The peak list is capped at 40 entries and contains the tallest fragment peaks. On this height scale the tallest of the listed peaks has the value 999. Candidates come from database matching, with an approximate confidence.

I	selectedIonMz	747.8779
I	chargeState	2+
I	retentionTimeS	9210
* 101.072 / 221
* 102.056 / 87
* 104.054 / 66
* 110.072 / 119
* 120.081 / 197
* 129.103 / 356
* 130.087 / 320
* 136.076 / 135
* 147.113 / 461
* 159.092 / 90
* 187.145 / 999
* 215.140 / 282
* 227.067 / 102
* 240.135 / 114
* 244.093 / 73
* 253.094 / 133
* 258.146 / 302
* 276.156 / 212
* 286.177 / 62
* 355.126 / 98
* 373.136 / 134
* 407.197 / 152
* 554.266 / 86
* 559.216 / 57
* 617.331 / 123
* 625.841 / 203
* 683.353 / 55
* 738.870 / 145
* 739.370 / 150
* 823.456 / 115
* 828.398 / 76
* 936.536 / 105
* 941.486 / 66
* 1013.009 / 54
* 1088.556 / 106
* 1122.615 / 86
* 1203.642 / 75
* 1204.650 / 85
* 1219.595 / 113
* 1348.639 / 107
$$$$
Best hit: EDQWIRIFMEK, 99%
Modified residues: none
Calculated mass: 1493.7337 Da
Intensity explained: 68%
Organism: Homo sapiens
Neutral mass: 1493.741 Da
Annotated peaks:
147.11	y1
276.16	y2
407.20	y3
554.27	y4
823.46	y6
936.54	y7
1122.62	y8
625.84	y9²⁺
683.35	y10²⁺
373.14	b3
559.22	b4
828.40	b6
941.49	b7
1088.56	b8
1219.60	b9
1348.64	b10
129.10	y1-H2O
130.09	y1-NH3
258.15	y2-H2O
617.33	y9-NH3²⁺
227.07	b2-H2O
355.13	b3-H2O
102.06	a1
738.87	parent-H2O²⁺
244.09	int. DQ
101.07	imm. Q
104.05	imm. M
120.08	imm. F
159.09	imm. W
739.37	parent-H2O²⁺ isotope

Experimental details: The sample was taken from Homo sapiens. Sample details: method: Q Exactive, LC-MS/MS. Protease used: trypsin. The method of fragmentation was HCD.